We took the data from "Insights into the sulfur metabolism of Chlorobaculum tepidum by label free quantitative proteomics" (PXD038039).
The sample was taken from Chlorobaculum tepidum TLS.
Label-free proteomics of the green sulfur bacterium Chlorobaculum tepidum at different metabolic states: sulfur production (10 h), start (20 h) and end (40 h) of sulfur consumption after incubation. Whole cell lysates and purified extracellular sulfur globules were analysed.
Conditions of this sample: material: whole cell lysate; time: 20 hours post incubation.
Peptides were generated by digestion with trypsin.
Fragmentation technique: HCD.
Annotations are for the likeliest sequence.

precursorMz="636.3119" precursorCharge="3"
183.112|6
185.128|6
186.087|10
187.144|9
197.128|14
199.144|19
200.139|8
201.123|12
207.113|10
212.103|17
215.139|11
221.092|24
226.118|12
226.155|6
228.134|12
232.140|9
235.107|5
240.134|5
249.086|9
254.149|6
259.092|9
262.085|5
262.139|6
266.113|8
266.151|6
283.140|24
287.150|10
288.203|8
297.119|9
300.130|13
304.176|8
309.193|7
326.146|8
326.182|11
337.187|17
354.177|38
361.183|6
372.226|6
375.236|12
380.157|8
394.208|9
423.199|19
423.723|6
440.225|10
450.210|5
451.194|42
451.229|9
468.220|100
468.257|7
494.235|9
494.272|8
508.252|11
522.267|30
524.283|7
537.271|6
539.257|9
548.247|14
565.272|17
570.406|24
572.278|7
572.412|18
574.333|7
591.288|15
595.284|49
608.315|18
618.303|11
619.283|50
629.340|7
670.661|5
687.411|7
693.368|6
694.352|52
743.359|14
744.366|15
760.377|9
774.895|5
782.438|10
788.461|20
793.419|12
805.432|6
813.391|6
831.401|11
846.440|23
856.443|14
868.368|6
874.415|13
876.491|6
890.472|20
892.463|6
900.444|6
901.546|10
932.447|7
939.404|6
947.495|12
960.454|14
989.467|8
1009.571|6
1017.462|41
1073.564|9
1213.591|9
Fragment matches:
y(6)	694.352
y(5)	595.284
b(9)	1017.462
y(8)	890.472
b(6)	744.366
y(9)	947.495
y(7)	793.419
y(4)	508.252
b(7)	831.401
b(2)-NH3	287.150
b(11)	1213.591
y(2)	232.140
b(2)	304.176
a(9)	989.467
b(5)	629.340
internal-GPV	254.149
b(7)-H2O	813.391
y(3)	361.183
Interpretation: FRPIDDSEGPVVSFEGR, 99%
Theoretical neutral mass: 1905.9221 Da | Precursor mass error: -4.3 ppm | Bonds covered: 12 of 16 | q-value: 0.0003 | Protein match: 8-amino-7-oxononanoate synthase (bioF-1, Q8KB43) | Residues: 41-57 | Cleavage: one end was not made by the enzyme | Order not fixed by the main ion series: F1-R2, P3-D5, G16-R17